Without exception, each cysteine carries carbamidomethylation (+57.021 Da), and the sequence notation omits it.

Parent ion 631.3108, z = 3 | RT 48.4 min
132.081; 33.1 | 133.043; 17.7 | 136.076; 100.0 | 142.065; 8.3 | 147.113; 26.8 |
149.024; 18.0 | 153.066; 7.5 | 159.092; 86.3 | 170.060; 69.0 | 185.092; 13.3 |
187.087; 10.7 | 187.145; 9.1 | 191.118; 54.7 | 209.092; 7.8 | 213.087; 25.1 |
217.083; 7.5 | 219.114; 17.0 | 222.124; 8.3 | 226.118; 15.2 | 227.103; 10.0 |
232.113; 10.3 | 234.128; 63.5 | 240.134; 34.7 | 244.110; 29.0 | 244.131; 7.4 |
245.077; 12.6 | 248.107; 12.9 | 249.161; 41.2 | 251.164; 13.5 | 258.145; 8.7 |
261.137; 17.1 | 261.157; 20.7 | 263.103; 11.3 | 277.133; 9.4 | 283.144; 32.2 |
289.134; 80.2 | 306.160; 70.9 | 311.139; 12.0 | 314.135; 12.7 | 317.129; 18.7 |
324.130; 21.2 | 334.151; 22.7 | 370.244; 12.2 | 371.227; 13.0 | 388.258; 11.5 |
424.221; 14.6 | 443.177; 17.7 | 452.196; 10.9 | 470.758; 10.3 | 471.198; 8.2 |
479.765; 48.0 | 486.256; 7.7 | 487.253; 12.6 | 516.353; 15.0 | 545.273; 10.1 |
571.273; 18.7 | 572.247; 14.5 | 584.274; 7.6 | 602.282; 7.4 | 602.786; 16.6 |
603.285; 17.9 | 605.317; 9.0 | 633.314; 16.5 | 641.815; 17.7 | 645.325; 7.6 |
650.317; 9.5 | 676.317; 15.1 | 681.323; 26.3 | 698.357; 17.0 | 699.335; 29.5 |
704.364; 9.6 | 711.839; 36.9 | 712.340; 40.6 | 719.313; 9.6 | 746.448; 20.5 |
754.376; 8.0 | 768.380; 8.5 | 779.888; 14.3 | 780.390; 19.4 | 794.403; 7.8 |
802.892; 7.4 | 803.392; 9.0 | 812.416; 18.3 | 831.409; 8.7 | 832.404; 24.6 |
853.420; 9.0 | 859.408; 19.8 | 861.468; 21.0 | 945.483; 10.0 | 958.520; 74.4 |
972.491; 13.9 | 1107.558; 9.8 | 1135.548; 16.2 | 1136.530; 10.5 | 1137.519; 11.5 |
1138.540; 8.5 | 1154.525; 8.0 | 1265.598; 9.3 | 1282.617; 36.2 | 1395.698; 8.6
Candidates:
1. WFYIGSAFRNPEYNK, probability 99%
PTMs: none
Molecular formula: C91H122N22O23
Precursor mass error: +2.8 ppm
Bonds covered: 9 of 14
Observed mass: 1890.911 Da
Residues whose order the peaks leave open: G5-N10
Peak labels:
136.076  Y immonium
159.092  W immonium
306.160  a_2
1282.617  y_11
240.134  int IGS-H2O
147.113  y_1
334.151  b_2
261.157  y_2
780.390  y_13²⁺ 13C
641.815  y_11²⁺
698.357  y_12²⁺
424.221  y_3
779.888  y_13²⁺
650.317  y_5
277.133  y_4²⁺
1265.598  y_11-NH3
853.420  y_14²⁺
258.145  int IGS
1395.698  y_12
244.131  y_2-NH3

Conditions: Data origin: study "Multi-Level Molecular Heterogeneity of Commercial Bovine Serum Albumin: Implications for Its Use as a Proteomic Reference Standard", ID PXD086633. The analysed material came from Bos taurus. Experimental condition: material: commercial serum albumin preparation; commercial source: Sigma-Aldrich; extract: reduced, carbamidomethylated, trypsin digest. Enzyme used for proteolysis: trypsin. Tandem mass spectra were obtained on Q Exactive by means of HCD fragmentation.